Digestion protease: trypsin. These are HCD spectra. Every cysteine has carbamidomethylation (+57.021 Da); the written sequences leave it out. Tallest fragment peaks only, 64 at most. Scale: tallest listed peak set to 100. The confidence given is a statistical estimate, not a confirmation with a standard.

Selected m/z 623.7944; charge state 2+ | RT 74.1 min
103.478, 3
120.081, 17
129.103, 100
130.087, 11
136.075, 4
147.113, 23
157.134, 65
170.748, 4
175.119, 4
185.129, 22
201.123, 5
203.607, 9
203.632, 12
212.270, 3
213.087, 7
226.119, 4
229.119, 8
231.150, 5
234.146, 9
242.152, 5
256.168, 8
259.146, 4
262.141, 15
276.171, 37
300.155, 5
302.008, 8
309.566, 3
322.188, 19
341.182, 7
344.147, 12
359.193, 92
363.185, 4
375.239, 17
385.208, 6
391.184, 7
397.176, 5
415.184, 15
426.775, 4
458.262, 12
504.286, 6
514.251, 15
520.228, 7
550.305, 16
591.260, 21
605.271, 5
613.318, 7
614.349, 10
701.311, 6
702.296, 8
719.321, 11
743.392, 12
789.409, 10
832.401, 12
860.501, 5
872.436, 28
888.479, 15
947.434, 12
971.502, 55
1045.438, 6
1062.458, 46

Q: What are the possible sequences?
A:
- ALDDLQAEEDK - 99%

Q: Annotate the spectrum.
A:
| m/z | ion |
|---|---|
| 129.103 | y1-H2O |
| 130.087 | y1-NH3 |
| 147.113 | y1 |
| 157.134 | a2 |
| 185.129 | b2 |
| 262.141 | y2 |
| 300.155 | b3 |
| 344.147 | LDD internal |
| 391.184 | y3 |
| 397.176 | b4-H2O |
| 415.184 | b4 |
| 520.228 | y4 |
| 591.260 | y5 |
| 701.311 | y6-H2O |
| 702.296 | y6-NH3 |
| 719.321 | y6 |
| 832.401 | y7 |
| 947.434 | y8 |
| 1045.438 | y9-NH3 |
| 1062.458 | y9 |

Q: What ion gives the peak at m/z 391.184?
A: m/z 391.184 is assigned as y3, that is, the last 3 residues (EDK), charge 1+.

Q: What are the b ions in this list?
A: b2, b3 and b4.

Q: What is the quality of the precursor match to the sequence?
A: The expected m/z is 623.7935, making the error +1.4 ppm.